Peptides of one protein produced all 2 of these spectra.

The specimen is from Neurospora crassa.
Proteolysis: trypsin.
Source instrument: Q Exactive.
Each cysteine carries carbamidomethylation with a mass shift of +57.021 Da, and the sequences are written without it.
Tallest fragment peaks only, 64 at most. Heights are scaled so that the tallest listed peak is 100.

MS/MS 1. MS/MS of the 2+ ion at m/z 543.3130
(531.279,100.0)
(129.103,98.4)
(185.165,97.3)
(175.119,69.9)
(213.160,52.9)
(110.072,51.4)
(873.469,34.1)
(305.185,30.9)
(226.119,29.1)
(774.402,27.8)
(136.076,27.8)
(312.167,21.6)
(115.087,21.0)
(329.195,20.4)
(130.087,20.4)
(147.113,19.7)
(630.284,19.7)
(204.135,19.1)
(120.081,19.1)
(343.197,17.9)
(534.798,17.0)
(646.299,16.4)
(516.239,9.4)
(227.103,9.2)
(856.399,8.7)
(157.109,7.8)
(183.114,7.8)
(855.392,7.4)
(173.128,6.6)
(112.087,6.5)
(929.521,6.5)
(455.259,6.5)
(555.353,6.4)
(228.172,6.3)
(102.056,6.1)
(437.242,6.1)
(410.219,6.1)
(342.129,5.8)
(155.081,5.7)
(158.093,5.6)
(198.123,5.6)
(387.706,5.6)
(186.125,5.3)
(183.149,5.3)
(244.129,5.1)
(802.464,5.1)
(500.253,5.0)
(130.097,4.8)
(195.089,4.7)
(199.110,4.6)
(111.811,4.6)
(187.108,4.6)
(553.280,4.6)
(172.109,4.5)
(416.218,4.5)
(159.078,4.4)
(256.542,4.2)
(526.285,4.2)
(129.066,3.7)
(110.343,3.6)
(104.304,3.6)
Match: VIVKDPETGK, probability 99%
Peak labels:
(531.279,100.0) "y5"
(129.103,98.4) "y1-H2O"
(185.165,97.3) "a2"
(175.119,69.9) "?"
(213.160,52.9) "b2"
(110.072,51.4) "?"
(873.469,34.1) "y8"
(305.185,30.9) "y3"
(226.119,29.1) "?"
(774.402,27.8) "y7"
(136.076,27.8) "?"
(312.167,21.6) "?"
(115.087,21.0) "?"
(329.195,20.4) "?"
(130.087,20.4) "y1-NH3"
(147.113,19.7) "y1"
(630.284,19.7) "?"
(204.135,19.1) "y2"
(120.081,19.1) "?"
(343.197,17.9) "internal-VKD"
(534.798,17.0) "precursor-NH3++"
(646.299,16.4) "y6"
(516.239,9.4) "?"
(227.103,9.2) "internal-PE"
(856.399,8.7) "?"
(157.109,7.8) "?"
(183.114,7.8) "?"
(855.392,7.4) "?"
(173.128,6.6) "?"
(112.087,6.5) "?"
(929.521,6.5) "?"
(455.259,6.5) "?"
(555.353,6.4) "b5"
(228.172,6.3) "internal-VK"
(102.056,6.1) "imm E"
(437.242,6.1) "y8++"
(410.219,6.1) "?"
(342.129,5.8) "internal-DPE"
(155.081,5.7) "?"
(158.093,5.6) "?"
(198.123,5.6) "?"
(387.706,5.6) "y7++"
(186.125,5.3) "y2-H2O"
(183.149,5.3) "?"
(244.129,5.1) "internal-KD"
(802.464,5.1) "?"
(500.253,5.0) "?"
(130.097,4.8) "?"
(195.089,4.7) "?"
(199.110,4.6) "internal-PE-CO"
(111.811,4.6) "?"
(187.108,4.6) "y2-NH3"
(553.280,4.6) "?"
(172.109,4.5) "?"
(416.218,4.5) "y4-H2O"
(159.078,4.4) "internal-TG"
(256.542,4.2) "?"
(526.285,4.2) "?"
(129.066,3.7) "?"
(110.343,3.6) "?"
(104.304,3.6) "?"

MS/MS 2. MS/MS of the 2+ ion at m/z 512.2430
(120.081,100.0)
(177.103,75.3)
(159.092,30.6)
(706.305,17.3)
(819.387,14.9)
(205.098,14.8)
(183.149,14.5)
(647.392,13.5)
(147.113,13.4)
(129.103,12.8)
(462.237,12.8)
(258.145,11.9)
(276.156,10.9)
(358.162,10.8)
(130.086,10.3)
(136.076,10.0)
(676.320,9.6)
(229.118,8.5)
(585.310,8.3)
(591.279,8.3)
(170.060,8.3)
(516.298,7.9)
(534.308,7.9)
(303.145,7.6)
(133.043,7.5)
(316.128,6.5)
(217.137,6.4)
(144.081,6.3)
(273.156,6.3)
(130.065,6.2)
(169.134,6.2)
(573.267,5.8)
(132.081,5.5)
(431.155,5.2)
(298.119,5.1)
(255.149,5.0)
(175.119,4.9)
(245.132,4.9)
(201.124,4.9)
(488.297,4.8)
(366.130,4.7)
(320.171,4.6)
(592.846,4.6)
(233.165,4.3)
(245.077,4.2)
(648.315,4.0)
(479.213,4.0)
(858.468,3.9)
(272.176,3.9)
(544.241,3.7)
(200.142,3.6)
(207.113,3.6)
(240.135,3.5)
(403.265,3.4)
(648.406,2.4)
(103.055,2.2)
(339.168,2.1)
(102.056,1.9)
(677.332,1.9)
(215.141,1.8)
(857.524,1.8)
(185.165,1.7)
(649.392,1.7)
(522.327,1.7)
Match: GFLDEWEK, probability 99%
Peak labels:
(120.081,100.0) "imm F"
(177.103,75.3) "a2"
(159.092,30.6) "imm W"
(706.305,17.3) "y5"
(819.387,14.9) "y6"
(205.098,14.8) "b2"
(183.149,14.5) "?"
(647.392,13.5) "?"
(147.113,13.4) "y1"
(129.103,12.8) "y1-H2O"
(462.237,12.8) "y3"
(258.145,11.9) "y2-H2O"
(276.156,10.9) "y2"
(358.162,10.8) "internal-LDE"
(130.086,10.3) "y1-NH3"
(136.076,10.0) "?"
(676.320,9.6) "?"
(229.118,8.5) "internal-LD"
(585.310,8.3) "?"
(591.279,8.3) "y4"
(170.060,8.3) "?"
(516.298,7.9) "?"
(534.308,7.9) "?"
(303.145,7.6) "?"
(133.043,7.5) "?"
(316.128,6.5) "internal-EW"
(217.137,6.4) "?"
(144.081,6.3) "?"
(273.156,6.3) "?"
(130.065,6.2) "?"
(169.134,6.2) "?"
(573.267,5.8) "y4-H2O"
(132.081,5.5) "?"
(431.155,5.2) "internal-DEW"
(298.119,5.1) "internal-EW-H2O"
(255.149,5.0) "?"
(175.119,4.9) "?"
(245.132,4.9) "?"
(201.124,4.9) "internal-LD-CO"
(488.297,4.8) "?"
(366.130,4.7) "?"
(320.171,4.6) "?"
(592.846,4.6) "?"
(233.165,4.3) "?"
(245.077,4.2) "internal-DE"
(648.315,4.0) "?"
(479.213,4.0) "?"
(858.468,3.9) "?"
(272.176,3.9) "?"
(544.241,3.7) "b5-H2O"
(200.142,3.6) "?"
(207.113,3.6) "?"
(240.135,3.5) "?"
(403.265,3.4) "?"
(648.406,2.4) "?"
(103.055,2.2) "?"
(339.168,2.1) "?"
(102.056,1.9) "imm E"
(677.332,1.9) "?"
(215.141,1.8) "?"
(857.524,1.8) "?"
(185.165,1.7) "?"
(649.392,1.7) "?"
(522.327,1.7) "?"

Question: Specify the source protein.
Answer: Vacuolar aspartyl aminopeptidase Lap4 (NCU04192, Q1K7D9).

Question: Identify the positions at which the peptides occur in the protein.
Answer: VIVKDPETGK (185-194), GFLDEWEK (521-528).

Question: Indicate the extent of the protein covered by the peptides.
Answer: 18 out of 535 residues (3%).